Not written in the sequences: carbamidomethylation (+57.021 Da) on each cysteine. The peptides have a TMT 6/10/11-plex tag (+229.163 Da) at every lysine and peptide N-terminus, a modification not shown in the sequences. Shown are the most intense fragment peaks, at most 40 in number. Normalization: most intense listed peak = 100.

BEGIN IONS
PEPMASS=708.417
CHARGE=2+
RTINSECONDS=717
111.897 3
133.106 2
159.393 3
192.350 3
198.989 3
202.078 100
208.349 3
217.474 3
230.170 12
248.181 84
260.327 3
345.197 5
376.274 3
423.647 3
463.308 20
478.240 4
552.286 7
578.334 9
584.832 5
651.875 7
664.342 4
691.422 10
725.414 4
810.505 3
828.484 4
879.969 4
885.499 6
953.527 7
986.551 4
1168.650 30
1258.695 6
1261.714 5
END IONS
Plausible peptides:
#1 ISTGHIDSK, 99%
Chemical formula: C56[13C]8H108N14[15N]2O19; Theoretical neutral mass: 1414.8186 Da; Intensity explained: 22%; Precursor neutral mass: 1414.819 Da
Peak identities: {"230.17": "tag ion", "376.27": "y1", "463.31": "y2", "578.33": "y3", "691.42": "y4", "725.41": "b5", "828.48": "y5", "885.50": "y6", "953.53": "b7", "986.55": "y7"}

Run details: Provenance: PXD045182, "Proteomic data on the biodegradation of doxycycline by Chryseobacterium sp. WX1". Source organism: Chryseobacterium sp. P567. Sample details: strain: WX1; material: cells; time: 24 h; medium: doxycycline degradation medium. The protease here was trypsin. For these measurements the instrument was Orbitrap Exploris 480 and fragmentation was done by HCD.